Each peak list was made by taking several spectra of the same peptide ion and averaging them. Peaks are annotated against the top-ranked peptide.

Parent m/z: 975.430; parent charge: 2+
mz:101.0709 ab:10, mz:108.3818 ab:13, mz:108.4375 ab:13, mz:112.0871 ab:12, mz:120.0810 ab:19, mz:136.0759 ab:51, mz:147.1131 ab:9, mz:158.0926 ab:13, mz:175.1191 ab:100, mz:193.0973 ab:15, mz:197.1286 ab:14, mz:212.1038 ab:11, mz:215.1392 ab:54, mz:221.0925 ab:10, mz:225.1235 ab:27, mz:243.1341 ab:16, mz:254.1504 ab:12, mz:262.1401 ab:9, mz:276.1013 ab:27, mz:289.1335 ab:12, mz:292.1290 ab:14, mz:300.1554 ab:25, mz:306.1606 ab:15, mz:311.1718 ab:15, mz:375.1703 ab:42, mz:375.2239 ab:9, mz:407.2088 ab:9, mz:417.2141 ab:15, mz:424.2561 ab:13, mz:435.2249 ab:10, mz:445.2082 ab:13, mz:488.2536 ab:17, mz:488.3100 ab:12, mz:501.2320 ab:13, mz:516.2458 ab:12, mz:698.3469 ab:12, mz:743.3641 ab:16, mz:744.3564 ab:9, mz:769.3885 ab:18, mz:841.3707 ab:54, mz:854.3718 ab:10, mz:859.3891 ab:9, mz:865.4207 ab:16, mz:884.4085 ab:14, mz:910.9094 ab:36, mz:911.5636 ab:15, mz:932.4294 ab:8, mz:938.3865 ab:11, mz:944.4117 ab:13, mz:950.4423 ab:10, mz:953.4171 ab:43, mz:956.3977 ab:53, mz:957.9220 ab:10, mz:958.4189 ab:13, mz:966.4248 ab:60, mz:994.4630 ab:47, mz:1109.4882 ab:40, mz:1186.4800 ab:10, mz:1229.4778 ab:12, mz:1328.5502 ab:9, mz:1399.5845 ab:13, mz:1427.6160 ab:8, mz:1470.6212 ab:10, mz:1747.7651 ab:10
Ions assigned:
m/z 175.1191: y1 +R
m/z 306.1606: y2 +M
m/z 407.2088: y3 +T
m/z 865.4207: y7
m/z 994.4630: y8 +E
m/z 1109.4882: y9 +D
m/z 854.3718: y15^2
m/z 910.9094: y16^2 +L
m/z 243.1341: b2 +EL
m/z 300.1554: b3 +G
m/z 841.3707: b8
m/z 956.3977: b9 +D
m/z 1186.4800: b11 +ET
m/z 158.0926: y1-NH3
m/z 289.1335: y2-NH3
m/z 1229.4778: y10-NH3
m/z 1328.5502: y11-NH3
m/z 1399.5845: y12-NH3
m/z 1470.6212: y13-NH3
m/z 225.1235: b2-H2O
m/z 445.2082: b4-H2O
m/z 516.2458: b5-H2O
m/z 938.3865: b9-H2O
m/z 215.1392: a2
m/z 966.4248: precursor-H2O^2
m/z 193.0973: GY-CO internal
m/z 221.0925: GY internal
m/z 292.1290: GYA internal
m/z 101.0709: imm. Q
m/z 112.0871: imm. R-NH3
m/z 136.0759: imm. Y
Plausible peptides:
1. ELGYAAVDDETTQQTMR + a sodium ion in place of a proton (+21.982 Da) (site open), probability 99%
From protein: Threonine synthase (thrC, P00934)
Taxon: Escherichia coli

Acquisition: Organism(s): Escherichia coli. Fragmentation: HCD.